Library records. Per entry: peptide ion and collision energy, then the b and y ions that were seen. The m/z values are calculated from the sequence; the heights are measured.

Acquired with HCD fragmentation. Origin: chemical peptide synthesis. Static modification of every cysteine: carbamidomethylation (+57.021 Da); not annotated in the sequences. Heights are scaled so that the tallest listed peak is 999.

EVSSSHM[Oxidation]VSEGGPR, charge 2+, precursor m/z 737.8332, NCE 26
229.118 100 b2
272.172 40 y2
329.193 50 y3
386.215 220 y4
490.214 50 b5
493.230 280 y9 2+
536.746 220 y10 2+
580.262 190 y11 2+
602.289 300 y6
623.778 999 y12 2+
627.273 150 b6
673.312 220 y13 2+
701.358 220 y7
774.309 170 b7
848.393 250 y8
873.377 140 b8
985.452 140 y9
1072.484 140 y10
1089.452 100 b10
1159.516 50 y11
1246.548 170 y12

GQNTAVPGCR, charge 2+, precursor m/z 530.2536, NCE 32
175.119 40 y1
186.087 200 b2
300.130 40 b3
392.171 20 y3
401.178 30 b4
489.224 999 y4
571.283 40 b6
588.292 280 y5
659.329 320 y6
760.377 170 y7
874.420 330 y8

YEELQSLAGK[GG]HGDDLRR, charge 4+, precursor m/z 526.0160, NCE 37
175.119 400 y1
222.656 390 y3 2+
280.169 90 y4 2+
293.113 420 b2
366.193 80 y6 2+
370.864 40 y8 3+
389.871 40 y9 3+
413.550 50 y10 3+
422.156 220 b3
434.723 170 y7 2+
444.304 160 y3
451.244 30 y11 3+
480.255 30 y12 3+
535.240 60 b4
555.792 120 y8 2+
559.331 160 y4
584.302 569 y9 2+
617.309 30 b10 2+
619.821 999 y10 2+
676.363 340 y11 2+
714.349 100 b12 2+
719.879 959 y12 2+
731.379 60 y6
783.908 290 y13 2+
840.450 110 y14 2+
868.438 30 y7

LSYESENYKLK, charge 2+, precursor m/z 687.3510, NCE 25
147.113 130 y1
201.123 170 b2
260.197 90 y2
364.187 60 b3
493.229 120 b4
587.293 539 y9 2+
630.809 220 y10 2+
665.398 250 y5
709.304 40 b6
794.441 240 y6
881.473 999 y7
1010.515 519 y8
1173.579 440 y9
1227.589 80 b10
1260.611 250 y10

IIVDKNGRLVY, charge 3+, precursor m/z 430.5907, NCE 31
182.081 649 y1
227.175 370 b2
281.150 80 y2
326.244 10 b3
361.203 20 y6 2+
425.251 669 y7 2+
441.271 20 b4
448.769 90 b8 2+
482.764 679 y8 2+
505.311 20 b9 2+
532.298 999 y9 2+
550.335 20 y4
554.846 10 b10 2+
588.840 529 y10 2+
607.356 410 y5
721.399 649 y6
849.494 210 y7
896.531 10 b8
964.521 370 y8
1063.589 30 y9

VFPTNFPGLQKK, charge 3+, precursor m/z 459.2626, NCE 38
147.113 140 y1
247.144 130 b2
275.208 160 y2
335.716 120 y6 2+
403.266 120 y3
409.250 20 y7 2+
516.350 80 y4
516.795 20 y9 2+
565.322 70 y10 2+
573.372 210 y5
670.425 999 y6
817.493 190 y7
931.536 170 y8
1032.584 180 y9

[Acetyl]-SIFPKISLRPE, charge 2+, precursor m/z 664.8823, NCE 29
148.060 20 y1
243.134 200 b2
245.113 70 y2
390.202 100 b3
401.214 60 y3
421.758 50 y7 2+
470.285 749 y8 2+
487.255 20 b4
514.298 70 y4
542.829 110 b9 2+
543.819 450 y9 2+
591.356 30 b10 2+
600.361 110 y10 2+
601.330 250 y5
714.414 200 y6
728.434 60 b6
815.466 30 b7
842.509 120 y7
939.562 999 y8
1084.651 40 b9
1086.631 110 y9

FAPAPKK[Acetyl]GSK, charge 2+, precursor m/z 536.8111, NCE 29
219.113 80 b2
316.166 20 b3
343.713 70 y6 2+
379.232 20 y7 2+
387.203 10 b4
427.758 999 y8 2+
461.272 10 y4
463.277 100 y9 2+
686.420 220 y6
757.457 40 y7
854.509 220 y8

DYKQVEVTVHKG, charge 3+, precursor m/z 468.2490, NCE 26
204.134 171 y2
220.634 73 y4 2+
268.129 49 b4 2+
271.158 244 y5 2+
279.098 97 b2
317.663 24 b5 2+
320.692 292 y6 2+
341.193 390 y3
382.185 244 b6 2+
385.214 73 y7 2+
407.193 73 b3
431.719 24 b7 2+
434.748 24 y8 2+
440.262 317 y4
482.243 73 b8 2+
498.777 73 y9 2+
535.251 268 b4
541.309 999 y5
562.825 390 y10 2+
634.320 341 b5
640.378 560 y6
644.356 49 y11 2+
763.362 487 b6
769.420 122 y7
862.430 97 b7

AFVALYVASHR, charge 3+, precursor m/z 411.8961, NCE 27
175.119 110 y1
200.109 10 y3 2+
219.113 549 b2
235.627 40 y4 2+
285.161 70 y5 2+
312.178 70 y2
318.181 150 b3
366.693 230 y6 2+
389.218 50 b4
399.210 280 y3
423.235 310 y7 2+
458.754 410 y8 2+
470.247 999 y4
502.302 40 b5
508.288 330 y9 2+
569.315 869 y5
581.822 40 y10 2+
665.366 20 b6
732.379 839 y6
845.463 280 y7
916.500 160 y8

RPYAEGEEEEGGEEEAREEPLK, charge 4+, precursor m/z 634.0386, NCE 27
147.113 30 y1
254.161 90 b2
337.666 20 b6 2+
357.250 80 y3
402.188 80 b7 2+
417.224 50 b3
421.740 30 y7 2+
466.709 100 b8 2+
486.261 40 y8 2+
488.262 110 b4
531.230 110 b9 2+
550.783 90 y9 2+
595.752 60 b10 2+
615.304 50 y10 2+
617.304 250 b5
643.815 210 y11 2+
672.326 999 y12 2+
674.326 180 b6
736.847 599 y13 2+
801.368 370 y14 2+
803.368 390 b7
842.473 30 y7
865.889 190 y15 2+
930.411 20 y16 2+
932.411 230 b8
958.921 20 y17 2+
1023.443 10 y18 2+
1061.453 120 b9

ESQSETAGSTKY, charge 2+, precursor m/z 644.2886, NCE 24
182.081 420 y1
217.082 100 b2
310.176 280 y2
345.140 110 b3
411.224 250 y3
498.256 140 y4
536.251 390 y10 2+
553.752 170 b11 2+
555.277 719 y5
561.215 110 b5
579.767 80 y11 2+
626.314 719 y6
662.263 90 b6
727.362 869 y7
856.405 410 y8
943.437 999 y9
978.401 120 b10
1071.495 190 y10
1106.496 80 b11

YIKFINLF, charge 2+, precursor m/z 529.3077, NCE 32
166.086 999 y1
277.155 170 b2
279.170 230 y2
390.226 110 b6 2+
405.250 120 b3
552.318 260 b4
665.402 150 b5
779.445 490 b6
781.461 480 y6
892.529 170 b7
894.545 70 y7